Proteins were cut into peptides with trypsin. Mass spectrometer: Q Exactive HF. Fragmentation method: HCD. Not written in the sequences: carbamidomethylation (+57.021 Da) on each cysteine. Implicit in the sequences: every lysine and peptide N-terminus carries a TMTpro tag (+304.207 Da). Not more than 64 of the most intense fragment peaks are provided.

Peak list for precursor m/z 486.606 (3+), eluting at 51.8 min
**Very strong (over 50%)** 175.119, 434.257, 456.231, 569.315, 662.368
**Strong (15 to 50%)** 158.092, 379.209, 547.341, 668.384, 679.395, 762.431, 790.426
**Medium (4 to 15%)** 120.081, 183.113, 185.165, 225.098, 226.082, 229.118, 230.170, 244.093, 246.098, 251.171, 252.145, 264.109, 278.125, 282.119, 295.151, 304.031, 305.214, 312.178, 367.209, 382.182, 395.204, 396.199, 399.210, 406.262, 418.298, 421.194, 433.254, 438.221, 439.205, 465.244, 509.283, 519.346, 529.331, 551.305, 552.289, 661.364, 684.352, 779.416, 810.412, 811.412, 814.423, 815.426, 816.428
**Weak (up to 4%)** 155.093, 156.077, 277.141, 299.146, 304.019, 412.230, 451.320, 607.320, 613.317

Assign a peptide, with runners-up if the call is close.
EIDQVIGSHR (firm)

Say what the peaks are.
y1-NH3 158.092 | y1 175.119 | SH internal 225.098 | ID internal 229.118 | DQ internal 244.093 | GSH-H2O internal 264.109 | GSH internal 282.119 | y2-NH3 295.151 | tag ion 305.214 | y2 312.178 | y3-NH3 382.182 | IGSH internal 395.204 | y3 399.210 | a1 406.262 | b1 434.257 | y4-H2O 438.221 | y4-NH3 439.205 | y4 456.231 | a2 519.346 | b2-H2O 529.331 | b2 547.341 | y5-H2O 551.305 | y5-NH3 552.289 | y5 569.315 | b3 662.368 | y6 668.384 | a4 762.431 | y7-NH3 779.416 | b4 790.426

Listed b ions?
b1, b2, b3 and b4.

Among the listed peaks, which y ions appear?
y1, y2, y3, y4, y5 and y6.